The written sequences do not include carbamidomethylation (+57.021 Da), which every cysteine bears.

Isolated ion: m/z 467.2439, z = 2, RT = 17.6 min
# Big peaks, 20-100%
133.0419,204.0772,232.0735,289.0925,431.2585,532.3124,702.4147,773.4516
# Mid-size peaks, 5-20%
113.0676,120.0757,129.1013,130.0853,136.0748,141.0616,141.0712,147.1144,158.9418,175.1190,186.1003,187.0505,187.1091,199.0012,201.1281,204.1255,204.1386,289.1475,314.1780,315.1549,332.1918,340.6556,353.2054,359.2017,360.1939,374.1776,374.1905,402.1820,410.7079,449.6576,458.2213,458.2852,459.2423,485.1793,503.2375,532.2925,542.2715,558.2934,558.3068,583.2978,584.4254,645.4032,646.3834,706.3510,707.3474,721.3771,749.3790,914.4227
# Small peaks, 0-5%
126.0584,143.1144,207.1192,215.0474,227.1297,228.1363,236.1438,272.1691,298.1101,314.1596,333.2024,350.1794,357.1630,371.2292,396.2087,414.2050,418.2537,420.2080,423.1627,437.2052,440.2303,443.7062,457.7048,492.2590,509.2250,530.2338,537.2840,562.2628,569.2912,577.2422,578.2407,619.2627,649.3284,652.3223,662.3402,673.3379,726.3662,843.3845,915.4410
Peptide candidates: {"CAGLTVQGK": "99%"}
Molecular formula: C38H68N12O13S | Calculated mass: 932.4750 Da | Backbone bonds with an ion: 8 of 8 | Neutral mass: 932.473 Da
Identified fragments: y7 = 702.4147, a2 = 204.0772, b3 = 289.0925, y5 = 532.3124, b2 = 232.0735, y8 = 773.4516, a1 = 133.0419, y4 = 431.2585, y2 = 204.1386, y1-H2O = 129.1013, y6 = 645.4032, y3 = 332.1918, y3-NH3 = 315.1549, y1 = 147.1144, y3-H2O = 314.1780, y1-NH3 = 130.0853, y2-NH3 = 187.1091, int(TV) = 201.1281, a4 = 374.1905, b4 = 402.1820, precursor-H2O++ = 458.2213, b5 = 503.2375, int(VQ) = 228.1363, int(GLTV) = 371.2292
Probably co-isolated: GAAHM[+15.9949]VPYAQPSR, charge 3, m/z 467.56; its peaks: y1 = 175.1190, y3 = 359.2017, y5 = 558.3068, b8 = 843.3845, b9 = 914.4227

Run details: In terms of species, the sample is from Vitis vinifera. Sample details: material: leaf apoplastic fluid; extract: apoplastic proteins, methanol/ammonium acetate precipitated, in-gel trypsin digest. Digest: trypsin. Acquisition was done on TripleTOF 6600.